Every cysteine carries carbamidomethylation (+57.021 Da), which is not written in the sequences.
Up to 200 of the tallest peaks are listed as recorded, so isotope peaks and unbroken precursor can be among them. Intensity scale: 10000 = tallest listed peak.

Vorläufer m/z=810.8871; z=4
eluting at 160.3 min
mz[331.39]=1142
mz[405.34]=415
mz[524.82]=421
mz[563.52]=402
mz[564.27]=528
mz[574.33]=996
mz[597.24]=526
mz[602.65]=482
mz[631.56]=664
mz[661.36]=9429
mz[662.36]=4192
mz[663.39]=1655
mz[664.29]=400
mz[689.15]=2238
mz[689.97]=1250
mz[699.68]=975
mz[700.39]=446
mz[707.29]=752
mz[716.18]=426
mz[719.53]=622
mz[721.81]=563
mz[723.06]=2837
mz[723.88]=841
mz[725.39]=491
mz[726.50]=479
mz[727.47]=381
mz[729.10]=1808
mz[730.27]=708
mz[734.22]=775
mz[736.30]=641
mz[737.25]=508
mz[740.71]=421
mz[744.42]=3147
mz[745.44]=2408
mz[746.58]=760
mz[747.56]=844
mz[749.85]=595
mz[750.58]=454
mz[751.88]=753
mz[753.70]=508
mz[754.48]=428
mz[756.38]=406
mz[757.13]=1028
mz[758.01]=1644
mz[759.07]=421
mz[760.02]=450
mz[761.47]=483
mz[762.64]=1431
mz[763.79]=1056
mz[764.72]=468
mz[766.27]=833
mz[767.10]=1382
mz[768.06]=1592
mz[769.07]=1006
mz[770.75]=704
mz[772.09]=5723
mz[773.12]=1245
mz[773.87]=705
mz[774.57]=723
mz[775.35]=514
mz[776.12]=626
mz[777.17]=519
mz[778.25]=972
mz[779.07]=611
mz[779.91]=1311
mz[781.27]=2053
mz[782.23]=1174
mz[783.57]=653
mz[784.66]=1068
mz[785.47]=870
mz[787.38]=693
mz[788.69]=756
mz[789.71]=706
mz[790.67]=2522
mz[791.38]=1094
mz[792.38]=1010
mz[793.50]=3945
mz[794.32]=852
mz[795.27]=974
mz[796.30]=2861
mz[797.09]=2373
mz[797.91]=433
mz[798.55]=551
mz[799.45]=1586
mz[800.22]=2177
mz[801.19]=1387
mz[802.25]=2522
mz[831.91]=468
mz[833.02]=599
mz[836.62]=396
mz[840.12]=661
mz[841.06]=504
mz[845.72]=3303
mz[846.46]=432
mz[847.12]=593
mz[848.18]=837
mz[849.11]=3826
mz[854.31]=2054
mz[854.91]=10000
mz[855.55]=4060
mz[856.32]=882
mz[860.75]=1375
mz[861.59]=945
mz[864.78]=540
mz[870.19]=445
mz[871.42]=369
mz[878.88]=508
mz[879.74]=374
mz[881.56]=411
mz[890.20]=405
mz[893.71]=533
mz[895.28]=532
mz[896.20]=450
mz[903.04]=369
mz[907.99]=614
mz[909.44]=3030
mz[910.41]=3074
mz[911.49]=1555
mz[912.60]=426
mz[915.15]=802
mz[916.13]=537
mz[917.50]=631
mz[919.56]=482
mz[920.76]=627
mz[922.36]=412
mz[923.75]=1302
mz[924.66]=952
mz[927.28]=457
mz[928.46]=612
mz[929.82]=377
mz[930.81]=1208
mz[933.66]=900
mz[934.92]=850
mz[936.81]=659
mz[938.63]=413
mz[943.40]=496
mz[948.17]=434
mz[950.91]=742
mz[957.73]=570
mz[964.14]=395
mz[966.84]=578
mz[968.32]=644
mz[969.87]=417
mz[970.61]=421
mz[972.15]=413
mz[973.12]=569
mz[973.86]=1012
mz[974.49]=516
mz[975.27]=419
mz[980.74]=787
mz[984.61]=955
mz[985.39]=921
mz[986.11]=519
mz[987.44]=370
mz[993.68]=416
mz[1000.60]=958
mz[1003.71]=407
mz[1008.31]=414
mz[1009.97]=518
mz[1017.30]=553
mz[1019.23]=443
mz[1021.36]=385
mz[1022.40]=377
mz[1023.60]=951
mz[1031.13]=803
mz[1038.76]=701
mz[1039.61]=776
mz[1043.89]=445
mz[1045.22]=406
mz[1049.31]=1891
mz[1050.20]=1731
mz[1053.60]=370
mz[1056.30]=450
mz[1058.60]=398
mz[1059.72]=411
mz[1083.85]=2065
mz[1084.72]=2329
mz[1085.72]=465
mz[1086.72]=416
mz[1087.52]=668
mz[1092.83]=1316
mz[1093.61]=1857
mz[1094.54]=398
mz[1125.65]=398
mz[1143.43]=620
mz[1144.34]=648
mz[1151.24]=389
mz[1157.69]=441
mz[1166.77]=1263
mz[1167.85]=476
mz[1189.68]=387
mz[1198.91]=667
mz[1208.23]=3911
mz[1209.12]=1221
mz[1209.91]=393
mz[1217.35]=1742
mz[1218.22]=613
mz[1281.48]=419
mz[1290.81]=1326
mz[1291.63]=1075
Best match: LN[Deamidated]VFHWHLVDDPSFPYESFTFPELM[Oxidation]R
Probability: 65%
Alternative assignments: -
Observed mass: 3239.519 Da
Fragment ions: 331.39 -> y(5) 2+, 564.27 -> y(4), 574.33 -> b(9) 2+, 661.36 -> y(5), 662.36 -> y(5) M+1, 767.10 -> y(12) 2+, 791.38 -> y(6)-NH3, 854.91 -> b(14) 2+, 909.44 -> y(7), 1166.77 -> b(19) 2+, 1208.23 -> b(20)-H2O 2+, 1217.35 -> b(20) 2+, 1290.81 -> b(21) 2+

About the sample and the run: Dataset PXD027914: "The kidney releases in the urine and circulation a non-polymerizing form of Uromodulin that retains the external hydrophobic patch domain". Sample origin: Homo sapiens. Proteolysis was carried out with trypsin. The peptide ions were fragmented by CID. Fragment m/z values are accurate only to about 0.5.